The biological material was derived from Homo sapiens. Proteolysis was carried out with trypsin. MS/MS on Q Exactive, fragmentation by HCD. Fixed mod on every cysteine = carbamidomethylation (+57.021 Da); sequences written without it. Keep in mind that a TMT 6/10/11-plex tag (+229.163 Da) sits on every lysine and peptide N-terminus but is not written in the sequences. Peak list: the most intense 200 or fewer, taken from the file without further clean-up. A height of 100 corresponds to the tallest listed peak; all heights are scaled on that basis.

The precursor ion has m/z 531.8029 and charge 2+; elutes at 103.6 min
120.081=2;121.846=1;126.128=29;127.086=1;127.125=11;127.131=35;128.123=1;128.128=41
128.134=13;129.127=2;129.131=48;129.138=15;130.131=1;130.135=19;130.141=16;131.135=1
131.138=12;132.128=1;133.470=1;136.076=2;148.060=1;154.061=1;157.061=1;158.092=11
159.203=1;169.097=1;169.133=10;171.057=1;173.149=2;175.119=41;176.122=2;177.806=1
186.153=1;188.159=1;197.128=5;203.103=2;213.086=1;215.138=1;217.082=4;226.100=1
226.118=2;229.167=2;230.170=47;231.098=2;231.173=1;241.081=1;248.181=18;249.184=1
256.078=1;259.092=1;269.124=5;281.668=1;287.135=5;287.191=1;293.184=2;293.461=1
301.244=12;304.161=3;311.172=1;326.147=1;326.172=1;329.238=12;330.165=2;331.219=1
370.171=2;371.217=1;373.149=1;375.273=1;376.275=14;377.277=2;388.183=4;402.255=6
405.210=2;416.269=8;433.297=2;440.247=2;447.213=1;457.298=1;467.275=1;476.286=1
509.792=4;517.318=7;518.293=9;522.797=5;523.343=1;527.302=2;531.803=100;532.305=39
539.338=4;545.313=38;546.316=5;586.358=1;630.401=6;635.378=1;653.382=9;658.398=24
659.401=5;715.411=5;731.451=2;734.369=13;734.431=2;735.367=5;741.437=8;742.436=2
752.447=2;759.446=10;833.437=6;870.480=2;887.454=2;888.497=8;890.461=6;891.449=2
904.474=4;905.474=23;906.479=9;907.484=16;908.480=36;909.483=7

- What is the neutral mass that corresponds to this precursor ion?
  By the relation M = (m/z − 1.00728) × 2, M is 1061.591 Da.

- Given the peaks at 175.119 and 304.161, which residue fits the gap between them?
  The gap amounts to 129.042; the matching residue is glutamate (E) at residue mass 129.043.

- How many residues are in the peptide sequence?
  7 amino acid residues.

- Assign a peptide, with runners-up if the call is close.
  {"VSELTER": "firm, 99%"}

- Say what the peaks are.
  175.119,y1
304.161,y2
405.210,y3
518.293,y4
734.369,y6
329.238,b1
416.269,b2
545.313,b3
658.398,b4
759.446,b5
158.092,y1-NH3
287.135,y2-NH3
388.183,y3-NH3
527.302,b3-H2O
741.437,b5-H2O
870.480,b6-H2O
301.244,a1
517.318,a3
630.401,a4
731.451,a5
522.797,p-H2O^2
531.803,p^2
197.128,LT-H2O internal
203.103,TE-CO internal
213.086,TE-H2O internal
215.138,LT internal
217.082,SE internal
231.098,TE internal
330.165,SEL internal
230.170,intact tag
126.128,reporter ion
127.125,reporter ion
127.131,reporter ion
128.123,reporter ion
128.128,reporter ion
128.134,reporter ion
129.127,reporter ion
129.131,reporter ion
129.138,reporter ion
130.131,reporter ion
130.135,reporter ion
130.141,reporter ion
131.135,reporter ion
131.138,reporter ion
176.122,y1+i
231.173,intact tag+i
532.305,p^2+i
546.316,b3+i
659.401,b4+i
735.367,y6+i
742.436,b5-H2O+i

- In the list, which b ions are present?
  b1, b2, b3, b4 and b5.

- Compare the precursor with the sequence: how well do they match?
  The calculated m/z equals 531.8033; accordingly, the error equals -0.7 ppm.

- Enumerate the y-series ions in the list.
  y1, y2, y3, y4 and y6.